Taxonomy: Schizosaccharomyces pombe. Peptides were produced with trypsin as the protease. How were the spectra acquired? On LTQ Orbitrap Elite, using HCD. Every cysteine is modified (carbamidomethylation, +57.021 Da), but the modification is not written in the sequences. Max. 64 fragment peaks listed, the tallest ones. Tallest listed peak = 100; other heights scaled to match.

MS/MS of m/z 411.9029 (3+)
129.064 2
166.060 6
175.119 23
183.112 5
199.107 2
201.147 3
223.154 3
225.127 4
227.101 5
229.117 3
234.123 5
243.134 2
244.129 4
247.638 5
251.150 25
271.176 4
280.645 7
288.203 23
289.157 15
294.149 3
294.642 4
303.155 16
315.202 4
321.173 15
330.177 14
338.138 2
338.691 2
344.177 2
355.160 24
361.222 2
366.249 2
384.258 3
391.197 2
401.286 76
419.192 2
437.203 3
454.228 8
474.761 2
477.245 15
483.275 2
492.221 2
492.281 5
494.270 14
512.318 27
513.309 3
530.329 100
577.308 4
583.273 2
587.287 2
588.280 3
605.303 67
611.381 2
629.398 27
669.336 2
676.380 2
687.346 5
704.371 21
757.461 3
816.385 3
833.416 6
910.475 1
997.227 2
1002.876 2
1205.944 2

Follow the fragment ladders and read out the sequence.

The precursor sits at m/z 411.9029 with charge 3+, so the neutral mass is 1232.687 Da.

Beginning at water plus a proton (19.018), read the y ions from the C-terminus:
y1 175.119: +156.101 = R
y2 288.203: +113.084 = L/I
y3 401.286: +113.083 = L/I
y4 530.329: +129.043 = E
y5 629.398: +99.069 = V
y6 757.461: +128.063 = Q
From the final y ion to the full peptide (MH+): 476.23 = a stretch that the mass alone does not identify

From a start of one proton (1.007), the b ions read from the N-terminal end:
b2 251.150: +250.143 = a gap that could be H + L/I
b4 477.245: +226.095 = a gap that could be E + P
b5 605.303: +128.058 = Q
b6 704.371: +99.068 = V
b7 833.416: +129.045 = E
Last b ion to whole peptide (MH+, less water): 382.27 = a stretch that the mass alone does not identify

Together the steps give <gap 250.143><gap 226.095>QVELLR, with each open stretch written as its mass. Leu and Ile weigh the same, so both are written L.

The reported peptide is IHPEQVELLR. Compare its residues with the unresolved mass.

IH weighs 250.143, for the gap of 250.143.
PE weighs 226.095, for the gap of 226.095.
Peptide mass: 1232.688 Da (calculated).

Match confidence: 99%
Peak annotations:
ion	m/z
y1	175.119
int PE-CO	199.107
y3++	201.147
a2	223.154
int PE	227.101
int VE	229.117
int EL	243.134
b2	251.150
y2-NH3	271.176
y2	288.203
b5-H2O++	294.149
b5-NH3++	294.642
b5++	303.155
y5++	315.202
b6-NH3++	344.177
int PEQ	355.160
y3-NH3	384.258
y3	401.286
int PEQV	454.228
b4	477.245
y8-H2O++	483.275
int HPEQ	492.221
y8++	492.281
y4-H2O	512.318
y4	530.329
a5	577.308
int PEQVE	583.273
b5-H2O	587.287
b5-NH3	588.280
b5	605.303
y5-H2O	611.381
y5	629.398
a6	676.380
b6-NH3	687.346
b6	704.371
y6	757.461
b7-NH3	816.385
b7	833.416